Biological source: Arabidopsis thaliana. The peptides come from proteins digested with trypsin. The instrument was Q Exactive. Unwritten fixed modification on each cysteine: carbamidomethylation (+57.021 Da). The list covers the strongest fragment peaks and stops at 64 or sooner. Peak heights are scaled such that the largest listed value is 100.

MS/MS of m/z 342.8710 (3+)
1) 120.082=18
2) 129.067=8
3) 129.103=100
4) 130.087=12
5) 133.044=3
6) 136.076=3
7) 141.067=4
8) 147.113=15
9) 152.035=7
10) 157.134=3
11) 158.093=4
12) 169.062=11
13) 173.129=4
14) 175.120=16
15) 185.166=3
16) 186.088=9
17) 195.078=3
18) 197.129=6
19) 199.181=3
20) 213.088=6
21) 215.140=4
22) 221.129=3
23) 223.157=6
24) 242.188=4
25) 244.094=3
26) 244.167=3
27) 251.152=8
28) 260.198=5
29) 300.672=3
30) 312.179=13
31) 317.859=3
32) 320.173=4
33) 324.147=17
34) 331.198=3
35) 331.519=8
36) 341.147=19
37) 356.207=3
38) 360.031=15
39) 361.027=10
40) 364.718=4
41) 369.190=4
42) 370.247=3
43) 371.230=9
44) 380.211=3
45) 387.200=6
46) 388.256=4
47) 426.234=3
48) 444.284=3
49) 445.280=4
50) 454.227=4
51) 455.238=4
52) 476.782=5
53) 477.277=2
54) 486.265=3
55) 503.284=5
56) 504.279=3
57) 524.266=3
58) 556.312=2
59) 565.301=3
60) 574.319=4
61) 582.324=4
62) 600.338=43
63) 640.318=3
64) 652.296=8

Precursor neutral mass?
The value is 1025.591 Da, the product of (m/z − 1.00728) and 3.

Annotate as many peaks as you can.
129.103 y1-H2O, 130.087 y1-NH3, 147.113 y1, 158.093 a2, 169.062 b2-NH3, 186.088 b2, 242.188 y2-H2O, 260.198 y2, 300.672 y5++, 341.147 int PDQ, 356.207 y6-NH3++, 364.718 y6++, 370.247 y3-H2O, 371.230 y3-NH3, 388.256 y3, 476.782 y8-NH3++, 503.284 y4, 582.324 y5-H2O, 600.338 y5

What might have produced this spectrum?
GQLKPDQLK, 99%

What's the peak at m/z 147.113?
The peak at m/z 147.113 belongs to y1, i.e. the last residue (K), charge 1+.

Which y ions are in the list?
y1, y2, y3, y4, y5 and y6.

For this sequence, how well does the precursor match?
m/z (calc) = 342.8696; error = +4.1 ppm.